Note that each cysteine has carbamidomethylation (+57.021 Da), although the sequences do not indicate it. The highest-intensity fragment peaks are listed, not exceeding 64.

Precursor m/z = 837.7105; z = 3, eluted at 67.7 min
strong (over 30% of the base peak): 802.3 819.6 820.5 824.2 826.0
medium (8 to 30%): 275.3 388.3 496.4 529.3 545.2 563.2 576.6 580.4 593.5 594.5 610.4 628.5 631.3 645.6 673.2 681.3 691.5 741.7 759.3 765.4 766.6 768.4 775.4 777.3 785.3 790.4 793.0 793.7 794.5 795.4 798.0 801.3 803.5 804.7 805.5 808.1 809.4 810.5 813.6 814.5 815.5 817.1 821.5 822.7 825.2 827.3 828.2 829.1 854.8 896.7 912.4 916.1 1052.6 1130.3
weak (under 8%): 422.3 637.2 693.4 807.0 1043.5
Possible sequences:
  QNSYTSSSSSTPMSAVQSSVSSSSK 0.90
PTMs: none | Chemical formula: C99H163N29O45S | Calculated mass: 2510.1079 Da | Mass error: +0.7 ppm | Cleavages seen: 3 of 24 | Protein match: Trafficking protein particle complex II-specific subunit 120 (TRS120, Q04183) | Residues: 203-227 | Residues the ladder does not order: Q1-S9, S10-T11, P12-S21, S22-K25
Peaks accounted for:
681.3	y7 or b6
691.5	y14^2+
768.4	y8 or b7
785.3	y16^2+
916.1	y19^2+ or b18^2+
1043.5	b21-H2O^2+
1052.6	b21^2+

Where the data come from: The biological source of the sample is Saccharomyces cerevisiae. The protease here was trypsin. The data come from LTQ Orbitrap. The fragment scans are low resolution (about ±0.5 m/z).